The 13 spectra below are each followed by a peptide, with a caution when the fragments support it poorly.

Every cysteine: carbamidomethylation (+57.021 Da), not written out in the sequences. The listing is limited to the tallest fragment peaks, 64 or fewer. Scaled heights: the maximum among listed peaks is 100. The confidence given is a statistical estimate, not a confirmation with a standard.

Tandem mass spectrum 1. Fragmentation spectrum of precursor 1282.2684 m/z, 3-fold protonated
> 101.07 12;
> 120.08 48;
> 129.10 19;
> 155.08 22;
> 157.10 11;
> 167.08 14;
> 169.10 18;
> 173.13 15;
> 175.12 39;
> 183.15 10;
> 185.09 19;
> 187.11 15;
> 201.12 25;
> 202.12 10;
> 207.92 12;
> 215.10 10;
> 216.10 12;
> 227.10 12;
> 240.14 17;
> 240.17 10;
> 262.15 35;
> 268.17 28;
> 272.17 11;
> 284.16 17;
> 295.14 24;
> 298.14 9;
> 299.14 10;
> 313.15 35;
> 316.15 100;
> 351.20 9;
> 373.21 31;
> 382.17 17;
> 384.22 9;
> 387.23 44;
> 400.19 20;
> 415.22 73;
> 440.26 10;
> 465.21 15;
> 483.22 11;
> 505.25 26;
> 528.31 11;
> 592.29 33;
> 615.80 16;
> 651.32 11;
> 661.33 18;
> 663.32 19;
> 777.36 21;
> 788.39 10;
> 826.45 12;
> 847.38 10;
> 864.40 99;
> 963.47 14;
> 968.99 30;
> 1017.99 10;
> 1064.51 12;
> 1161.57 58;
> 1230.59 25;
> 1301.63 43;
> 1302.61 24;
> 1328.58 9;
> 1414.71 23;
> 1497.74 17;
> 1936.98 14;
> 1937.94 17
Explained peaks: -
Best match: unassigned

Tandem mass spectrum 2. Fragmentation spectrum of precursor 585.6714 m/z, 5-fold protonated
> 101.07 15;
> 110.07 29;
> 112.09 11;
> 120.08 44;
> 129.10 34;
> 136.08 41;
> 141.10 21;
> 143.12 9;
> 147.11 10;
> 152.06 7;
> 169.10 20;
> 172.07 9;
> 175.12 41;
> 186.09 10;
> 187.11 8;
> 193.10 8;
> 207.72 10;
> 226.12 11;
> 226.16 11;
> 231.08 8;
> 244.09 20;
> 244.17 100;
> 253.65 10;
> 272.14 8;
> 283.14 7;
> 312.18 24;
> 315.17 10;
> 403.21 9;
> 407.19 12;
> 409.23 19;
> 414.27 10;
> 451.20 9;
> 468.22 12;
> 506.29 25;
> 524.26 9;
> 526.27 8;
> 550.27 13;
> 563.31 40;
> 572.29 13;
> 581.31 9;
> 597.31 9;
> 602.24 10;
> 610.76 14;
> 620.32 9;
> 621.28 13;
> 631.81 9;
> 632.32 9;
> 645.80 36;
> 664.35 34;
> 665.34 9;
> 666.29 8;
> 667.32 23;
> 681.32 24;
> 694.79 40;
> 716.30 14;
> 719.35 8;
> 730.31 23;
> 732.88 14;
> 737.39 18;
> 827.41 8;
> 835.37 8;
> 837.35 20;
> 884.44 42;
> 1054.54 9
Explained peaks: -
Best match: no confident match

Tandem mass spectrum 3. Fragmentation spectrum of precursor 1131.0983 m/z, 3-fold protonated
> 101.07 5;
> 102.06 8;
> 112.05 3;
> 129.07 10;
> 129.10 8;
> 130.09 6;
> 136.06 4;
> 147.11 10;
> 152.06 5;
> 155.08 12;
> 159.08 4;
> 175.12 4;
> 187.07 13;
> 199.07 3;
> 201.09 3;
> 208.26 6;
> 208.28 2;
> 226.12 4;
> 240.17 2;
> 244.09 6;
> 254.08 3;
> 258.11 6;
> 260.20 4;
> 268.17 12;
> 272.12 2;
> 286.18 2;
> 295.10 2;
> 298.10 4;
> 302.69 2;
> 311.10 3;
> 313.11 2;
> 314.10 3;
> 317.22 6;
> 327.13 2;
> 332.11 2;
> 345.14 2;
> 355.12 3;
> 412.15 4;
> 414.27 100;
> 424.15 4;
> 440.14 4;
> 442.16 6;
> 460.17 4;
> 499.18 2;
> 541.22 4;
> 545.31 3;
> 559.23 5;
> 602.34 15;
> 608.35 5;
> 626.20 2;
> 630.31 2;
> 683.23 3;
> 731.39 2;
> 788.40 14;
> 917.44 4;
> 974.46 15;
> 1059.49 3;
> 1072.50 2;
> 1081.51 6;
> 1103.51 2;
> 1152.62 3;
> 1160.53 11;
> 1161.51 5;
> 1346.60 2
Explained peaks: -
Best match: not identified

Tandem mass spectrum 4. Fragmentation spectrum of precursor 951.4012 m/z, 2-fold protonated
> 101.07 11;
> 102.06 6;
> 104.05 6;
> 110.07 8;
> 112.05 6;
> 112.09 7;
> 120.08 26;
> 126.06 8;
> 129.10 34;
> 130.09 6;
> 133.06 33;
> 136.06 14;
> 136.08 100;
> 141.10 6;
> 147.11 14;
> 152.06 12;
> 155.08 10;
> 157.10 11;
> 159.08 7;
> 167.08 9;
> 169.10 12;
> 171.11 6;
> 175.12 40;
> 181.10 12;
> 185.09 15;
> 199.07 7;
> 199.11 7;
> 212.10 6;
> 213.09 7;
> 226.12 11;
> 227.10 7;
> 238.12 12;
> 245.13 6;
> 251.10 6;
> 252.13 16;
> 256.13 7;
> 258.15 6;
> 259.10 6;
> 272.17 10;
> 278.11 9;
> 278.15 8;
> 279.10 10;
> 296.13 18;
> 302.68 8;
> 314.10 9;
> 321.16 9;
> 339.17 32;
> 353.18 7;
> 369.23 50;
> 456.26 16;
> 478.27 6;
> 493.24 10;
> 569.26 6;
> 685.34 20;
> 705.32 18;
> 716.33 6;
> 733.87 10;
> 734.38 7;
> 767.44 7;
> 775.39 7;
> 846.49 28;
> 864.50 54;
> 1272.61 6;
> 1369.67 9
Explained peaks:
175.12 y_1
272.17 y_2
369.23 y_3
456.26 y_4
767.44 y_7
864.50 y_8
846.49 y_8-H2O
199.07 b_2-H2O
314.10 b_3-H2O
102.06 a_1
112.09 R-NH3 immonium
120.08 F immonium
136.08 Y immonium
Best match: ESDYNFS[Phospho]DPPTLSPPR
Certainty: 80%
Other possibilities: ES[Phospho]DYNFSDPPTLSPPR (prob. 5%)

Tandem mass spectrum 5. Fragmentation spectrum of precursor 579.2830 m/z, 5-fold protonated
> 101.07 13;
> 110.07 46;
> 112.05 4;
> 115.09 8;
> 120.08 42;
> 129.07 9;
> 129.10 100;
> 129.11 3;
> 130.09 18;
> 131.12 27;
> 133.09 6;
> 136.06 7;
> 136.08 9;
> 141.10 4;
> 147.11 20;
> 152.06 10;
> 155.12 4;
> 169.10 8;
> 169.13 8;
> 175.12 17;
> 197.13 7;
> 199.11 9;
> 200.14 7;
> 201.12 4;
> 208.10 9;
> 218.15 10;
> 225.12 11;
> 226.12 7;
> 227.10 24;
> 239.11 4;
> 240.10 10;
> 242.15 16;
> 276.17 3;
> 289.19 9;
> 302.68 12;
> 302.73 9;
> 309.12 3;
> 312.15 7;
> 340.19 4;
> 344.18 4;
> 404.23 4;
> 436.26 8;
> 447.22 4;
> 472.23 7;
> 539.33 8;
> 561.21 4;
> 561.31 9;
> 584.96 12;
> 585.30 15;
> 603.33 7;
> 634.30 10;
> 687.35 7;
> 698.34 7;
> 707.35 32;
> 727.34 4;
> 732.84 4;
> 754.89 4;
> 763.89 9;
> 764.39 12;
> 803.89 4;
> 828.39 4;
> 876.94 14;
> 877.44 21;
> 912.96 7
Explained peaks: -
Best match: no peptide assigned

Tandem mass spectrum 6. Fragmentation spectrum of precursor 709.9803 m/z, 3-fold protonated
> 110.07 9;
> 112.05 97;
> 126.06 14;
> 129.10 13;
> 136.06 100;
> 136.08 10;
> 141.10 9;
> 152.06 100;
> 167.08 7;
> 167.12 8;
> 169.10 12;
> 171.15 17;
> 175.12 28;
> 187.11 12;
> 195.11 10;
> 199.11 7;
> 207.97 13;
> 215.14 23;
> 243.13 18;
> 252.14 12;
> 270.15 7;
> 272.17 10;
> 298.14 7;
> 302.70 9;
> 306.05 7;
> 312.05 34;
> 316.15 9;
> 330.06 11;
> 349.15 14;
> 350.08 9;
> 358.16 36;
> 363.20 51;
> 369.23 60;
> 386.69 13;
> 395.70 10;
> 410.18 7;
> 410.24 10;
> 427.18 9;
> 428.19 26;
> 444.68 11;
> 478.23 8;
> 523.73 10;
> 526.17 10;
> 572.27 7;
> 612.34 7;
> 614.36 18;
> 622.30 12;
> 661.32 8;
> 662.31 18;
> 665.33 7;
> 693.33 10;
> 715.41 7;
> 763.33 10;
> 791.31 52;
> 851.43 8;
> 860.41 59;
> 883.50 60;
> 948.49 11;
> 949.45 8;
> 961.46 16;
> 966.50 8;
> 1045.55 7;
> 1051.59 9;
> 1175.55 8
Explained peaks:
175.12 y_1
272.17 y_2
369.23 y_3
523.73 y_10(2+)
526.17 b_4
791.31 b_7
444.68 b_8(2+)
851.43 y_9-H3PO4
948.49 y_10-H3PO4
1045.55 y_11-H3PO4
428.19 b_4-H3PO4
693.33 b_7-H3PO4
395.70 b_8-H3PO4(2+)
363.20 internal PPAP
Best match: DRSS[Phospho]PPAPPPPPSAGS[Phospho]TPPR
Certainty: 30%
Other possibilities: DRSS[Phospho]PPAPPPPPSAGST[Phospho]PPR (prob. 30%); DRSS[Phospho]PPAPPPPPS[Phospho]AGSTPPR (prob. 20%); DRS[Phospho]SPPAPPPPPSAGS[Phospho]TPPR (prob. 5%)

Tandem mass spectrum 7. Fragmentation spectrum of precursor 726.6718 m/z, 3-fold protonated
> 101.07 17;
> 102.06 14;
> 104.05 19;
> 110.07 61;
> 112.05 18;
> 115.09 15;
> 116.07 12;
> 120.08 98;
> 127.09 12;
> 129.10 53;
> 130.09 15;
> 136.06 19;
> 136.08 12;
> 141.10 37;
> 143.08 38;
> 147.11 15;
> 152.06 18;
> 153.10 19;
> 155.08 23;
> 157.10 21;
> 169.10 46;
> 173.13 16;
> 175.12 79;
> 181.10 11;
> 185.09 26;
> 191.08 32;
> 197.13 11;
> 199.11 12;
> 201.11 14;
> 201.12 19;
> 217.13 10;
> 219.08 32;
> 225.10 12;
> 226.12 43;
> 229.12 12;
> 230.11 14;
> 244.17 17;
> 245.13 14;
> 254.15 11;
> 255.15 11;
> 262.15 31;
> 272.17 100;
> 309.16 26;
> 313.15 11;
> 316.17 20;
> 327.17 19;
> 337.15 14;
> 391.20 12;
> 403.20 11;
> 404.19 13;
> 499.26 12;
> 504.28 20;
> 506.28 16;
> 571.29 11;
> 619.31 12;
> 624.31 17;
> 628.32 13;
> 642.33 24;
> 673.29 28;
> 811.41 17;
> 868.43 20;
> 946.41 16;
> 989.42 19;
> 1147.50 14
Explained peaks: -
Best match: unidentified

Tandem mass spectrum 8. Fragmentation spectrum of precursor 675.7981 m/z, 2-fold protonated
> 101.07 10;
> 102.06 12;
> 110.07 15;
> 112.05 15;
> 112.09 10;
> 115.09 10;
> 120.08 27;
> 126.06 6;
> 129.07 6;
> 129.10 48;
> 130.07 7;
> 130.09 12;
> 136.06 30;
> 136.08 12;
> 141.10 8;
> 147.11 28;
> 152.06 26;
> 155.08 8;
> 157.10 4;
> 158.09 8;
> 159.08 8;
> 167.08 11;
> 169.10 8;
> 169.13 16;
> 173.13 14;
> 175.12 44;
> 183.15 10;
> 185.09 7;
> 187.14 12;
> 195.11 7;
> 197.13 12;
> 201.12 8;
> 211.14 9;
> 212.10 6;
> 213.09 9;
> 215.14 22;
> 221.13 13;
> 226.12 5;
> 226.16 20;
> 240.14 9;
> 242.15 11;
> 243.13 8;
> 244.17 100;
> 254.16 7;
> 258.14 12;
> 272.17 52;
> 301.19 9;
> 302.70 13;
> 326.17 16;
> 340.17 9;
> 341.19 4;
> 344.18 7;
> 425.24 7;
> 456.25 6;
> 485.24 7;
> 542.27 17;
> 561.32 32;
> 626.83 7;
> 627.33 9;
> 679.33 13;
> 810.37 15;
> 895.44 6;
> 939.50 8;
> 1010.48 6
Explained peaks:
175.12 y_1
272.17 y_2
243.13 b_2
344.18 b_3
158.09 y_1-NH3
254.16 y_2-H2O
341.19 y_3-H3PO4
485.24 y_5-H3PO4
542.27 y_6-H3PO4
679.33 y_7-H3PO4
340.17 y_7-H3PO4(2+)
810.37 y_8-H3PO4
1010.48 y_10-H3PO4
326.17 b_3-H2O
425.24 b_4-H2O
102.06 a_1
215.14 a_2
626.83 p-H3PO4(2+)
110.07 H immonium
112.09 R-NH3 immonium
627.33 p-H3PO4(2+) M+1
Best match: EITVMHGSGS[Phospho]PR
Certainty: 90%
Other possibilities: EITVMHGS[Phospho]GSPR (prob. 5%)

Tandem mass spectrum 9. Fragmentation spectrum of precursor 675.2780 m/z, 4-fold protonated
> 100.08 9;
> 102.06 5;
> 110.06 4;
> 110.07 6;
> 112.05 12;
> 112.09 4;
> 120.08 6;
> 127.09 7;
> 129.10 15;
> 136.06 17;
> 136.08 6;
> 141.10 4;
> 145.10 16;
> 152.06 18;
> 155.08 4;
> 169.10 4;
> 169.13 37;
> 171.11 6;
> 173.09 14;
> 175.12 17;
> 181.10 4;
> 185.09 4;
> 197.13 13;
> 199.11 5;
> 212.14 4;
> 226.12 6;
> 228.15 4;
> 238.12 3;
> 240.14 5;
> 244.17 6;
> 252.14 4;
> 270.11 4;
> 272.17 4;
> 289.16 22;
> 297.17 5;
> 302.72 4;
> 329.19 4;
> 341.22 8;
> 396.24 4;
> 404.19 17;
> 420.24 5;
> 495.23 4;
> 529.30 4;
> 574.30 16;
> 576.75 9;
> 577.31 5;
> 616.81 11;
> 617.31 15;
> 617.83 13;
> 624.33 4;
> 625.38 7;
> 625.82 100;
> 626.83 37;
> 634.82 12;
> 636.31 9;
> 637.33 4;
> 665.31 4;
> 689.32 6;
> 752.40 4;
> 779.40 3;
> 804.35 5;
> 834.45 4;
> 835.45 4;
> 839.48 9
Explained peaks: -
Best match: unknown

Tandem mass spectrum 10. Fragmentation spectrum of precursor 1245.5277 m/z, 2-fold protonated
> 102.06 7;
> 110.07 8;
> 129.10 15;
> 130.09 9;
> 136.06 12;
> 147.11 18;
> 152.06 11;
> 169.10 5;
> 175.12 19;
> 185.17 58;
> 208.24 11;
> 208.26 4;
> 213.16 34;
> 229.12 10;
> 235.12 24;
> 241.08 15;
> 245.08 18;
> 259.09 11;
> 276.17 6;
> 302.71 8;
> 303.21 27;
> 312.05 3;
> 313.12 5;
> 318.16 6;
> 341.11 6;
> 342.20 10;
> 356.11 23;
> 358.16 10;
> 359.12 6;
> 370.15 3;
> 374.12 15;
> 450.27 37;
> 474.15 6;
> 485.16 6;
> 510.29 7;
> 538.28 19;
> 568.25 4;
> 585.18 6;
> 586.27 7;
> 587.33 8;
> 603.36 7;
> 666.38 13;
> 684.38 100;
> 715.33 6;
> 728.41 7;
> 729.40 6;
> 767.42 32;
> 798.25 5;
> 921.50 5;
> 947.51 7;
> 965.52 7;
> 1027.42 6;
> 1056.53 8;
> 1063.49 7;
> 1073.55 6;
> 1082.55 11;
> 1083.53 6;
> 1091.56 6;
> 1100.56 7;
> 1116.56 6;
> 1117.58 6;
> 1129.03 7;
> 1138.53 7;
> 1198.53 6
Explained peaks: -
Best match: no peptide assigned

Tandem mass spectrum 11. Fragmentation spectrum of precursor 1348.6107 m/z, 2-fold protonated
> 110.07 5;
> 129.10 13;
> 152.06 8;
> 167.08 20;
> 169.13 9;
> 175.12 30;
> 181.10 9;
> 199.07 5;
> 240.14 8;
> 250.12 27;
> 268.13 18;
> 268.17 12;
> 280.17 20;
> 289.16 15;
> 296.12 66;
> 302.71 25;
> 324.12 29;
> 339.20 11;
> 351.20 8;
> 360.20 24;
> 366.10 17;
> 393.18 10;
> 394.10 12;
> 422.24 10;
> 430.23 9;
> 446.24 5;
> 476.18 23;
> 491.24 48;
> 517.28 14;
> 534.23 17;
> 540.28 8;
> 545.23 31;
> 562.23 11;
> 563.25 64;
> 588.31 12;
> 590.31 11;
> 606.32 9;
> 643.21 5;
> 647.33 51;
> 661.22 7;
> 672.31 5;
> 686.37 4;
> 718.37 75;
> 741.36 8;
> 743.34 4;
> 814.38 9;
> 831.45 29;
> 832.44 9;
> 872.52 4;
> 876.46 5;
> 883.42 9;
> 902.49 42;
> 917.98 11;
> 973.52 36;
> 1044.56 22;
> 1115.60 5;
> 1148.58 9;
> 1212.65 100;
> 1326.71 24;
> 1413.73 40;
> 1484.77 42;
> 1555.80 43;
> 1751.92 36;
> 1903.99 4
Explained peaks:
175.12 y_1
289.16 y_2
360.20 y_3
491.24 y_4
590.31 y_5
647.33 y_6
718.37 y_7
831.45 y_8
902.49 y_9
973.52 y_10
1044.56 y_11
1115.60 y_12
1212.65 y_13
1326.71 y_14
1413.73 y_15
1484.77 y_16
1555.80 y_17
1751.92 y_19
876.46 y_19(2+)
917.98 y_20-H3PO4(2+)
240.14 internal PAA
268.17 internal PVA
339.20 internal PVAA
366.10 internal PST[Phospho]
394.10 internal PS[Phospho]E
540.28 internal PVAASN
562.23 internal PST[Phospho]PV
832.44 y_8 M+1
Best match: SVPS[Phospho]EPST[Phospho]PVAASNPAAAAIAGVMANR
Certainty: 55%
Other possibilities: S[Phospho]VPSEPST[Phospho]PVAASNPAAAAIAGVMANR (prob. 15%); SVPSEPS[Phospho]T[Phospho]PVAASNPAAAAIAGVMANR (prob. 10%); S[Phospho]VPS[Phospho]EPSTPVAASNPAAAAIAGVMANR (prob. 5%)

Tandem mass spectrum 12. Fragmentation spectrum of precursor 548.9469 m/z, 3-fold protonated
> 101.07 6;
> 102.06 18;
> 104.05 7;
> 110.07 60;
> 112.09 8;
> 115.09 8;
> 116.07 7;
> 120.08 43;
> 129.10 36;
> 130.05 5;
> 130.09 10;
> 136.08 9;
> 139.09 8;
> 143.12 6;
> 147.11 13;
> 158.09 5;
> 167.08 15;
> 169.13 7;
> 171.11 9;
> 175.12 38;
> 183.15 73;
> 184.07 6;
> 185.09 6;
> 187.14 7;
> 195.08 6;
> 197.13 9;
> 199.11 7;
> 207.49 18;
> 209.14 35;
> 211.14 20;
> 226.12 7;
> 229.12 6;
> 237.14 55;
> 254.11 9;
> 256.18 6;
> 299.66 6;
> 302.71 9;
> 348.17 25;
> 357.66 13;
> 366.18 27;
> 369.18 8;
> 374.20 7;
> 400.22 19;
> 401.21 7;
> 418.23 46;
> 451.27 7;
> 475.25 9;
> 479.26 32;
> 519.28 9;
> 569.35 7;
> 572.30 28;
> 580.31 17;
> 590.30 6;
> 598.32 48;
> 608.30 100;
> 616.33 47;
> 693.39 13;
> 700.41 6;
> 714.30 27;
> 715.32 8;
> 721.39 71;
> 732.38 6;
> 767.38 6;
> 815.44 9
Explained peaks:
147.11 y_1
714.30 y_6
357.66 y_6(2+)
237.14 b_2
366.18 b_3
479.26 b_4
608.30 b_5
721.39 b_6
129.10 y_1-H2O
130.09 y_1-NH3
116.07 y_2-NH3(2+)
418.23 y_4-H3PO4
616.33 y_6-H3PO4
348.17 b_3-H2O
590.30 b_5-H2O
209.14 a_2
451.27 a_4
580.31 a_5
693.39 a_6
171.11 internal PT-CO
183.15 internal IP-CO
199.11 internal PT
211.14 internal IP
229.12 internal VE
102.06 E immonium
110.07 H immonium
715.32 y_6 M+1
Best match: HVEIEIPIPTS[Phospho]TTK
Certainty: 45%
Other possibilities: HVEIEIPIPTST[Phospho]TK (prob. 30%); HVEIEIPIPTSTT[Phospho]K (prob. 20%)

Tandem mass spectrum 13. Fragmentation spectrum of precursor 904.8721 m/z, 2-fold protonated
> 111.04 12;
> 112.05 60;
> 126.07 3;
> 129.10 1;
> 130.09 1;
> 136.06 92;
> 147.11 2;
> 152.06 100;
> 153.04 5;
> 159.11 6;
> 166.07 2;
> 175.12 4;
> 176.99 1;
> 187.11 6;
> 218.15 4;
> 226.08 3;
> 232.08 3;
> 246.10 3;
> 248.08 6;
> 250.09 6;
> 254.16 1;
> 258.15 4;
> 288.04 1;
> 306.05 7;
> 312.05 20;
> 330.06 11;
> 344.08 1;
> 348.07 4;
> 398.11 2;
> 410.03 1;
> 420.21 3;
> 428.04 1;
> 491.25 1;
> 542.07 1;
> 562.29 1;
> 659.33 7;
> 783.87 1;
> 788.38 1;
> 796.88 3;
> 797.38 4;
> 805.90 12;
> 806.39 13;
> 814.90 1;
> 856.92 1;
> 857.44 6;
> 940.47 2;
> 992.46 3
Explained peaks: -
Best match: no peptide assigned

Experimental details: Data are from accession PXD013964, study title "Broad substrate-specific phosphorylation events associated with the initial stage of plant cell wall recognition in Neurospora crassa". Material from Neurospora crassa was analysed. Instrument = Q Exactive.